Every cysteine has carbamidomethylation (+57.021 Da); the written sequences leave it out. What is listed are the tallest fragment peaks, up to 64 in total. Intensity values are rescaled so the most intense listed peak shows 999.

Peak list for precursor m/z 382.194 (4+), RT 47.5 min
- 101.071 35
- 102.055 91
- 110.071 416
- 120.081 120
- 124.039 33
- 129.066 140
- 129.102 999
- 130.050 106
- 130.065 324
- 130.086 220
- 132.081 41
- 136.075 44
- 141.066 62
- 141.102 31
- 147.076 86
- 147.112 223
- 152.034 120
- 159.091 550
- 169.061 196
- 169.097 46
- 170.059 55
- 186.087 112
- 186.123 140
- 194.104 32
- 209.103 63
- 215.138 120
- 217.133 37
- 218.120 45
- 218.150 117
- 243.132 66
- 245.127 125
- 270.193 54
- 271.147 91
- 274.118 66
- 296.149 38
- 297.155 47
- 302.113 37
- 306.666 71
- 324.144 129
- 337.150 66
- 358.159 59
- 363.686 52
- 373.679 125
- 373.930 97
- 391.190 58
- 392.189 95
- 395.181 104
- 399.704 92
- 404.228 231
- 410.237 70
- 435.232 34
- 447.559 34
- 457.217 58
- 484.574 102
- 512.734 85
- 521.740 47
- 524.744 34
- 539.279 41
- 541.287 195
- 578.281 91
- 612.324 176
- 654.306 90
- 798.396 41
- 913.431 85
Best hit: GQGKLEDWAHWAK
Confidence: secure
Modified residues: none | Elemental formula: C70H100N20O19 | Calculated mass: 1524.7474 Da | Explained intensity: 69% | Protein: Golgi-associated RAB2 interactor protein 5B (GARIN5B, Q8N5Q1) | Observed mass: 1524.747 Da | Order not fixed by the main ion series: G1-Q2, G3-K4
Ion assignments:
ion	m/z
immonium Q	101.071
immonium E	102.055
immonium H	110.071
y1-H2O	129.102
y1-NH3	130.086
y1	147.112
immonium W	159.091
b2-NH3	169.061
b2	186.087
internal GK	186.123
y3-NH3^2	194.104
internal AH	209.103
internal LE-CO	215.138
y2	218.150
internal LE	243.132
y4^2	271.147
internal DW-CO	274.118
internal HW-CO	296.149
internal DW	302.113
y5^2	306.666
internal HW	324.144
internal LED	358.159
y6-NH3^2	391.190
internal WAH	395.181
y6^2	399.704
y3	404.228
y11^3	447.559
y7^2	457.217
y8-H2O^2	512.734
y8^2	521.740
y4	541.287
y9^2	578.281
y5	612.324
y6	798.396
y7	913.431

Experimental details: Organism: Homo sapiens. The sample: material: ejaculated spermatozoa. Digestion was done with trypsin. Fragmentation method: HCD.